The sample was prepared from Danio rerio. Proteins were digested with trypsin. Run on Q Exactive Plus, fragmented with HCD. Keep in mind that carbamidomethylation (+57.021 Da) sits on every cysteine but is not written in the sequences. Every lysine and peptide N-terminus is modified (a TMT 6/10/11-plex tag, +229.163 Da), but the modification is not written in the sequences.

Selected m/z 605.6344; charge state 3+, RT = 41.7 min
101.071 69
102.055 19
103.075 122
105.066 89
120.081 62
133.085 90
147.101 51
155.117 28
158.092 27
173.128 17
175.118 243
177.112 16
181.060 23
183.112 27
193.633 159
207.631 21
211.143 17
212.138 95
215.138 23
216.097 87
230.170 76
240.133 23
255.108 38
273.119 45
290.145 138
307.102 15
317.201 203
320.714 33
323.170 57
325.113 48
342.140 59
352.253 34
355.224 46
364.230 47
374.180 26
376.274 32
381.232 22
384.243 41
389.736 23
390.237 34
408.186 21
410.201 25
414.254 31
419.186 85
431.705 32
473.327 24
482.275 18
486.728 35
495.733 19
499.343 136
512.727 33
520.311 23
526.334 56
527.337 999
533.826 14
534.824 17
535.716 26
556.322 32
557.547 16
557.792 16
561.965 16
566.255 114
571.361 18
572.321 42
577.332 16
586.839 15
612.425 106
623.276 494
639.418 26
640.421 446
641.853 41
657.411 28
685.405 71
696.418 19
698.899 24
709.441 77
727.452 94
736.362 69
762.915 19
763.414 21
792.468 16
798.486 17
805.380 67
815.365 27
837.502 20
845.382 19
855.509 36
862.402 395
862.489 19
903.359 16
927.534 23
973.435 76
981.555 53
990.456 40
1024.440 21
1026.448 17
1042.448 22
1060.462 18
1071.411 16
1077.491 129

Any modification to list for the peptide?
Yes. Modification list: phosphorylation on S8.

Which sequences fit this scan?
SPLISQGS[Phospho]LGFEDR (99%)

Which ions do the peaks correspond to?
101.071 imm Q
102.055 imm E
120.081 imm F
158.092 y1-NH3
175.118 y1
211.143 PL internal
216.097 SQ internal
230.170 tag ion
273.119 y2-NH3
290.145 y2
317.201 b1
414.254 b2
419.186 y3
431.705 y8-H3PO4²⁺
495.733 y9-H3PO4²⁺
499.343 a3
527.337 b3
535.716 y9-H2O²⁺
566.255 y4
612.425 a4
623.276 y5
640.421 b4
709.441 b5-H2O
727.452 b5
736.362 y6
805.380 y7-H3PO4
837.502 b6-H2O
855.509 b6
862.402 y8-H3PO4
903.359 y7
981.555 b8-H3PO4
990.456 y9-H3PO4
1071.411 y9-NH3
1077.491 y10-H3PO4